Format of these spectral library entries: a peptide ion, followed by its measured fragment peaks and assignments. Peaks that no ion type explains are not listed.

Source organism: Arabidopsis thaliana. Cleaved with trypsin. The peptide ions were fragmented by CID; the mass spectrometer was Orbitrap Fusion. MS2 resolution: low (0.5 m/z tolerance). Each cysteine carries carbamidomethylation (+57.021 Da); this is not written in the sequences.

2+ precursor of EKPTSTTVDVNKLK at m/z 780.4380
601.6 10 y5
652.0 41 y12^2
716.4 25 y6
727.4 17 b7-18
728.4 19 b7-17
745.3 51 b7
771.4 100 p-18^2
959.5 6 b9
1104.6 5 y10
1302.7 7 y12
Confidence: 95%

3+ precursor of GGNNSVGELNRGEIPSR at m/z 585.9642
359.3 14 y3
430.3 6 b5
464.7 15 y8^2
521.3 15 y9^2
549.7 16 b11^2
568.2 61 b7-18
614.3 100 y11^2
658.3 7 y6
663.9 43 y12^2
707.3 37 y13^2
764.5 16 y14^2
Confidence: 99%

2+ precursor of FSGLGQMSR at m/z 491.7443
207.1 15 a2
235.1 18 b2
262.1 10 y2
292.1 7 b3
377.1 37 a4
405.2 23 b4
482.7 81 p-18^2
578.3 100 y5
579.2 16 y5 isotope
691.3 15 y6
748.3 66 y7
749.5 8 y7 isotope
Confidence: 99%